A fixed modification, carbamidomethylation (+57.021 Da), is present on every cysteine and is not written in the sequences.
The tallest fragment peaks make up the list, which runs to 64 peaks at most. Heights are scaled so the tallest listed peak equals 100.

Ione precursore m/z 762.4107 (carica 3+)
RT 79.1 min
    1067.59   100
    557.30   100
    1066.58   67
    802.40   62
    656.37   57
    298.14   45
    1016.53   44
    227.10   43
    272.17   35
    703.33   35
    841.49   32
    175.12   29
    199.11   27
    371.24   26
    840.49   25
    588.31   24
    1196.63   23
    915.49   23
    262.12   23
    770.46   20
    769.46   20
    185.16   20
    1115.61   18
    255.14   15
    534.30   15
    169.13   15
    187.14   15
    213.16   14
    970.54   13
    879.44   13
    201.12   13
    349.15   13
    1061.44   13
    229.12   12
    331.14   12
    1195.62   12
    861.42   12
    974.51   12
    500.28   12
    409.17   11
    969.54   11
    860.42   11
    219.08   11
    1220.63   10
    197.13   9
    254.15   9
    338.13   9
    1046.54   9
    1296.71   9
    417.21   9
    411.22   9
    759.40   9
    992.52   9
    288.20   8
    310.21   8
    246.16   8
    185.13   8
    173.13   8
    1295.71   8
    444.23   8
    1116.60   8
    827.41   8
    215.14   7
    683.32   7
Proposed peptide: FNSLYGPVLVEPEALVGEVPR - 0.99
Mods: none
Chemical formula: C106H165N25O31
Monoisotopic mass: 2284.2103 Da
Error: -0.0 ppm
Matched intensity: 43%
Source protein: Tryptophan--tRNA ligase (trpS, Q2RH70)
Residues: 172-192
Species: Moorella thermoacetica
Observed mass: 2284.210 Da
Residues the ladder does not order: F1-N2, L4-V10
Assigned peaks:
y1: 175.12
int GPV: 254.15
y2-NH3: 255.14
b2: 262.12
y2: 272.17
int PEA: 298.14
int PVL: 310.21
b3-H2O: 331.14
b3: 349.15
y3: 371.24
int PEAL: 411.22
int YGPV: 417.21
b4-H2O: 444.23
y4: 500.28
y5: 557.30
y6: 656.37
y7: 769.46
y8: 840.49
b8-H2O: 860.42
b8-NH3: 861.42
y9: 969.54
y10: 1066.58
y11: 1195.62

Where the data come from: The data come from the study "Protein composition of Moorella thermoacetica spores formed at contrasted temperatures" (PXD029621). Source species: Moorella thermoacetica ATCC 39073. The sample: strain: ATCC 39073; material: spores; treatment: sporulation at 55 °C; medium: meat liver agar; extract: total spore protein extract. enzyme=trypsin. The instrument in this experiment was Exactive Plus; ions were fragmented by HCD.